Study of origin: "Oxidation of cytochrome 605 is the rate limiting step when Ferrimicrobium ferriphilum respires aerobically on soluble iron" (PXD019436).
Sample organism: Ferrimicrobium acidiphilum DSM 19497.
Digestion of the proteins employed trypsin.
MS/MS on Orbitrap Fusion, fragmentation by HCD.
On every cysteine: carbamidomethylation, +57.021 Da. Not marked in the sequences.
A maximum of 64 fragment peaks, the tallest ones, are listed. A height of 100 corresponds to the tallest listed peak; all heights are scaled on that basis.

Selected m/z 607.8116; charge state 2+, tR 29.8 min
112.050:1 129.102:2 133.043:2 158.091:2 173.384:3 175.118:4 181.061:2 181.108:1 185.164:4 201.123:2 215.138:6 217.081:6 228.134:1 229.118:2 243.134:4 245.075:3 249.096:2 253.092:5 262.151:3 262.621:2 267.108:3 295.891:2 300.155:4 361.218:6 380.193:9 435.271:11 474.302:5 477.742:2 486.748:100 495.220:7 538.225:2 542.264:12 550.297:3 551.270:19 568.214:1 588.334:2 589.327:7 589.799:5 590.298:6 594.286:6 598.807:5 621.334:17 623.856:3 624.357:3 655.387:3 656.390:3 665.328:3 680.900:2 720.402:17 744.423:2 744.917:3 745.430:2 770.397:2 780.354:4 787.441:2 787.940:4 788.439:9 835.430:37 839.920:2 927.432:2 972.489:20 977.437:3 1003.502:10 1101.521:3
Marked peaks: 175.118 [y1 +R], 435.271 [y3 +FL], 550.297 [y4 +D], 621.334 [y5 +A], 720.402 [y6 +V], 835.430 [y7 +D], 972.489 [y8 +H], 486.748 [y8^2], 551.270 [y9^2 +E], 243.134 [b2 +IE], 380.193 [b3 +H], 495.220 [b4 +D], 594.286 [b5 +V], 665.328 [b6 +A], 780.354 [b7 +D], 158.091 [y1-NH3], 477.742 [y8-H2O^2], 542.264 [y9-H2O^2], 215.138 [a2], 598.807 [precursor-H2O^2], 249.096 [int(EH-H2O)], 253.092 [int(HD)], 267.108 [int(EH)]
Ranked matches:
#1 IEHDVADFLR 0.99
PTMs: none | Elemental formula: C54H83N15O17 | Monoisotopic mass: 1213.6091 Da | Error: -0.4 ppm | Intensity explained: 69% | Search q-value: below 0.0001 | Source protein: Heat-inducible transcription repressor HrcA (hrcA, A0A0D8FRV1) | Measured neutral mass: 1213.609 Da